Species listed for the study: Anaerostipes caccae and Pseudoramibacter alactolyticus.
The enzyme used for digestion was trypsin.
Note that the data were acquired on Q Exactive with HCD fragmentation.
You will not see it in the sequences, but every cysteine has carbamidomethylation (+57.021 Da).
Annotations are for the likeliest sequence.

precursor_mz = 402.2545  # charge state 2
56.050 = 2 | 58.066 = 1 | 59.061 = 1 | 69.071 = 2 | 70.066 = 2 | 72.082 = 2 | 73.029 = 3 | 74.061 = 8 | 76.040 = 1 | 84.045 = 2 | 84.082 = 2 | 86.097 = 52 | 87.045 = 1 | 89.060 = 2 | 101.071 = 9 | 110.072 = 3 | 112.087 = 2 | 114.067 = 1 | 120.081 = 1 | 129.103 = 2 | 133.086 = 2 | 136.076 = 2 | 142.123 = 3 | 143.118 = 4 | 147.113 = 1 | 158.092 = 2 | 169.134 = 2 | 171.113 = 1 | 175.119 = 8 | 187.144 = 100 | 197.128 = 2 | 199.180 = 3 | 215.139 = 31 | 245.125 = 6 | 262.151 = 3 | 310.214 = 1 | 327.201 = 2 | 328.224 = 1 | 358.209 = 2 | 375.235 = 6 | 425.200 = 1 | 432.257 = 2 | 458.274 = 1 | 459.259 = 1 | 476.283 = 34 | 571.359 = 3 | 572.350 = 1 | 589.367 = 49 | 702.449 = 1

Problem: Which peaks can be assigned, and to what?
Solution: y1 = 175.119 | y2 = 262.151 | y3 = 375.235 | y4 = 476.283 | y5 = 589.367 | y6 = 702.449 | b2 = 215.139 | b3 = 328.224 | y1-NH3 = 158.092 | y2-NH3 = 245.125 | y3-NH3 = 358.209 | y4-H2O = 458.274 | y4-NH3 = 459.259 | y5-H2O = 571.359 | b2-H2O = 197.128 | b3-H2O = 310.214 | a1 = 74.061 | a2 = 187.144 | imm(L/I) = 86.097 | imm(R-NH3) = 112.087

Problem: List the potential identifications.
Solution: TLITISR (firm, 99%)

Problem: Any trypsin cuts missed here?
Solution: No missed sites.

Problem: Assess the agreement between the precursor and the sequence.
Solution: m/z (calc) = 402.2529; error = +4.0 ppm.

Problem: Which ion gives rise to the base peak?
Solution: m/z 187.144 is due to a2, that is, the first 2 residues (TL), charge 1+, minus CO.

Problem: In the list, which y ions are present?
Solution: y1, y2, y3, y4, y5 and y6.